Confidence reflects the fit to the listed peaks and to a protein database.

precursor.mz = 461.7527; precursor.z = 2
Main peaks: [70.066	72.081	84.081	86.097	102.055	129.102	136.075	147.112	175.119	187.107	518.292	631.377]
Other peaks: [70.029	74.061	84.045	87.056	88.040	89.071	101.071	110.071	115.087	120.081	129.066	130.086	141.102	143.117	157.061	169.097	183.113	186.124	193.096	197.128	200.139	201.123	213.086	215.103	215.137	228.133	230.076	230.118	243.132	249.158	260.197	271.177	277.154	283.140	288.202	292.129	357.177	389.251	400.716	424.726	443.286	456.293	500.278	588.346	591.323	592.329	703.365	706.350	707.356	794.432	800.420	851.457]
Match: AGYIETLR [almost certain]
Mass error: -1.2 ppm
Explained intensity: 44%
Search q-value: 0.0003
Taxon: Homo sapiens
Neutral mass: 921.491 Da
Specificity: one end was not made by the enzyme
Annotation:
  175.12 y1
  288.20 y2
  389.25 y3
  518.29 y4
  631.38 y5
  794.43 y6
  851.46 y7
  129.07 b2
  292.13 b3
  271.18 y2-NH3
  500.28 y4-H2O
  101.07 a2
  74.06 imm(T)
  84.05 imm(E-H2O)
  86.10 imm(L/I)
  102.06 imm(E)
  136.08 imm(Y)

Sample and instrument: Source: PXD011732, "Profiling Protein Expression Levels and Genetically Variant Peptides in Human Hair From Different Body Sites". This sample is of Homo sapiens origin. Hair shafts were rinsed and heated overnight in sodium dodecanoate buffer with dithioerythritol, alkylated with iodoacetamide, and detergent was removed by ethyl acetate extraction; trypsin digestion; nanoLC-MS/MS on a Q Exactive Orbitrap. Digested with trypsin. Instrument: Q Exactive (fragmentation by HCD).